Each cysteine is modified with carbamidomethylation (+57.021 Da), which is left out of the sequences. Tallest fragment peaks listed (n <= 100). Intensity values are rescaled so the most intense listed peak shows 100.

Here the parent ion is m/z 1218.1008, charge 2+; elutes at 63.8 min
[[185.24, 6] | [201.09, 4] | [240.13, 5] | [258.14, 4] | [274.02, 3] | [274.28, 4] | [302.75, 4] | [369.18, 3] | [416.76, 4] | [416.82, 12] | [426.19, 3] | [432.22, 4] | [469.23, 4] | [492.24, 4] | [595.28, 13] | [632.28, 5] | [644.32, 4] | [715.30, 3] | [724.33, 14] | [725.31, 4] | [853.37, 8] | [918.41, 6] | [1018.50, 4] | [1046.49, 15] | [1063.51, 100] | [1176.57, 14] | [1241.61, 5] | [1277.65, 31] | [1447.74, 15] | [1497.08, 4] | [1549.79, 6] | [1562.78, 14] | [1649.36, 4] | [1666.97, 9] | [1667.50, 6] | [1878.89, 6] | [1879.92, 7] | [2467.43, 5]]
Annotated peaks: y4 = 432.22, y5 = 595.28, y6 = 724.33, y7 = 853.37, y9 = 1063.51, y10 = 1176.57, y11 = 1277.65, y13 = 1447.74, y14 = 1562.78, y17 = 1878.89, b3 = 258.14, b7 = 644.32, y9-NH3 = 1046.49, b3-H2O = 240.13, b13-H2O = 1241.61, AE internal = 201.09
Call: LGSVAESTQDGITLPLEEYNGNK
Confidence in the match: confident, 99%
Other candidates: -
Modifications: none; Elemental formula: C104H167N27O40; Mass error: +0.3 ppm; Residues whose order the peaks leave open: L1-S3, V4-E6, T8-Q9, G11-I12, P15-L16, N20-K23

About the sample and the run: The sample analysed here came from Drosophila melanogaster. The sample: material: flight muscle. The sample was digested using trypsin. The spectra come from Q Exactive HF, and fragmentation was by HCD.